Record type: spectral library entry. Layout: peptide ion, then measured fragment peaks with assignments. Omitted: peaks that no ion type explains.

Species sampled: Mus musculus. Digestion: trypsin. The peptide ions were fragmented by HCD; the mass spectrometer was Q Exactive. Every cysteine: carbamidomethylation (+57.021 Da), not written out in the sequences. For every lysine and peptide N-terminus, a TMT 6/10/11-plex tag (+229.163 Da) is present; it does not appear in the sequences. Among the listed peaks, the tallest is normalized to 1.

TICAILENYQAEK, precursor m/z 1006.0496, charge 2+
101.07/0.037 = imm(Q)
136.08/0.060 = imm(Y)
230.17/1.000 = whole tag
232.07/0.030 = int CA
303.22/0.135 = a1
331.22/0.451 = b1
345.16/0.074 = int ICA
376.27/0.421 = y1
416.31/0.109 = a2
426.29/0.037 = b2-H2O
444.30/0.218 = b2
487.31/0.045 = y2-H2O
505.32/0.187 = y2
576.36/0.226 = y3
604.33/0.309 = b3
647.37/0.119 = a4
675.37/0.492 = b4
687.38/0.041 = y4-NH3
704.41/0.134 = y4
760.46/0.105 = a5
788.45/0.426 = b5
867.47/0.106 = y5
901.54/0.200 = b6
981.52/0.153 = y6
997.04/0.043 = prec-H2O++
997.54/0.064 = prec-NH3++
1030.58/0.183 = b7
1092.55/0.030 = y7-H2O
1110.56/0.134 = y7
1144.62/0.124 = b8
1223.64/0.178 = y8
1307.68/0.061 = b9
1336.73/0.073 = y9
1407.76/0.064 = y10
1435.74/0.057 = b10
1567.80/0.077 = y11
1635.82/0.035 = b12
1680.88/0.043 = y12
Probability: 99%